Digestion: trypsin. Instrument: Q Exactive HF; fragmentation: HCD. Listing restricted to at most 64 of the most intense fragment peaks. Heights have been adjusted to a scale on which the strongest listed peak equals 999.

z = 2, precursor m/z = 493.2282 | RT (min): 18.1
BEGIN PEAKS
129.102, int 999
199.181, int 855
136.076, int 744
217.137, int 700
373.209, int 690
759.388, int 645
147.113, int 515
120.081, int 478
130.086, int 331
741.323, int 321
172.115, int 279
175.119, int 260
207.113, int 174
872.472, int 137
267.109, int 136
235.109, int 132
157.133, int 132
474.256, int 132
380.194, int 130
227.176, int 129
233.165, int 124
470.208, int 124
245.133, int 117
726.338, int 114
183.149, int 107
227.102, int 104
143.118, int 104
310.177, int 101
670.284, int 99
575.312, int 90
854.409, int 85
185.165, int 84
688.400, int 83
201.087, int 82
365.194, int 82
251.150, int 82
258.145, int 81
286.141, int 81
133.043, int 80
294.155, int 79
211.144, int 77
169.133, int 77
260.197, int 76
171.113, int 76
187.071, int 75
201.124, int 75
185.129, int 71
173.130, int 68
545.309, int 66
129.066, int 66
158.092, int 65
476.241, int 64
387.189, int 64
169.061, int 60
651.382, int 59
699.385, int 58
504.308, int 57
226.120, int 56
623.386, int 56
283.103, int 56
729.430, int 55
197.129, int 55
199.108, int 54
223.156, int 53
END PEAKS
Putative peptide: MLAAEC[Carbamidomethyl]YK - 0.99
Modifications: carbamidomethylation on C6; Elemental formula: C42H68N10O13S2; Monoisotopic mass: 984.4409 Da; Mass error: +1.0 ppm; Matched intensity: 37%; Cleavages seen: 6 of 7; Stretches of unproven order: A4-E5
Interpreted peaks:
- 129.102: y1-H2O
- 136.076: immonium Y
- 217.137: a2
- 147.113: y1
- 130.086: y1-NH3
- 741.323: y6
- 470.208: y3
- 245.133: b2
- 310.177: y2
- 670.284: y5
- 854.409: y7
- 133.043: immonium C(cam)